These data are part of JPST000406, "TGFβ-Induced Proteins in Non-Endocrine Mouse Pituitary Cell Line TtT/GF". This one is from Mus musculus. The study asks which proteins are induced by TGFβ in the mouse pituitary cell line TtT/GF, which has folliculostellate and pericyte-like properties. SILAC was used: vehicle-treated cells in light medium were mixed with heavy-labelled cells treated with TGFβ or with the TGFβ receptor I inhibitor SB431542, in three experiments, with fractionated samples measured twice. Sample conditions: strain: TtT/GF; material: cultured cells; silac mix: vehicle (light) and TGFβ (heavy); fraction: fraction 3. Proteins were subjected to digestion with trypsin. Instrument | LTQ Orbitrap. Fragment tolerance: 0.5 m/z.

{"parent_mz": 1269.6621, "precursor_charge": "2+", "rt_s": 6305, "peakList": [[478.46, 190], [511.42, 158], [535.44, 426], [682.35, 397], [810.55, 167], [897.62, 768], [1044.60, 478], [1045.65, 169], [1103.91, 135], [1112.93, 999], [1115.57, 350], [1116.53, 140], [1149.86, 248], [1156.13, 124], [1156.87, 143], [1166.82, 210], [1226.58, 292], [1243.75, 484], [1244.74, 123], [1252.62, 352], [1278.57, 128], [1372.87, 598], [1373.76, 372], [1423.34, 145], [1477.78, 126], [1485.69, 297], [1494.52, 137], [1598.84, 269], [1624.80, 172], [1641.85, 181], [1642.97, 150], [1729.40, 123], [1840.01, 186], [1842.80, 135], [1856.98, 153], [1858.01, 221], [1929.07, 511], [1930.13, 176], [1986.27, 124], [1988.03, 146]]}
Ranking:
* NLSPVVSNELLEQAFSQFGPVEK[+6.0201], 0.99
Chemical formula: C108[13C]6H178N28O37
Monoisotopic mass: 2537.3109 Da
Intensity explained: 86%
Bond coverage: 15 of 22
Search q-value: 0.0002
Source protein: Paraspeckle component 1 (Pspc1, Q8R326)
Residues: 161-183
Observed mass: 2537.310 Da
Fragment ions: y20++ 1112.93 | y8 897.62 | y12 1372.87 | y17 1929.07 | y11 1243.75 | y9 1044.60 | y5 535.44 | y6 682.35 | y12 M+1 1373.76 | y10 1115.57 | y13 1485.69 | y11-NH3 1226.58 | y14 1598.84 | b11-NH3 1149.86 | b11 1166.82 | y4 478.46 | b17-NH3 1840.01 | b15 1641.85 | y17 M+1 1930.13 | b15-NH3 1624.80 | y9 M+1 1045.65 | y7 810.55 | b5 511.42 | b17 1856.98 | b15 M+1 1642.97 | y10 M+1 1116.53 | y20-H2O++ 1103.91 | b14-NH3 1477.78 | b18-H2O 1986.27 | y21++ 1156.13 | y11 M+1 1244.74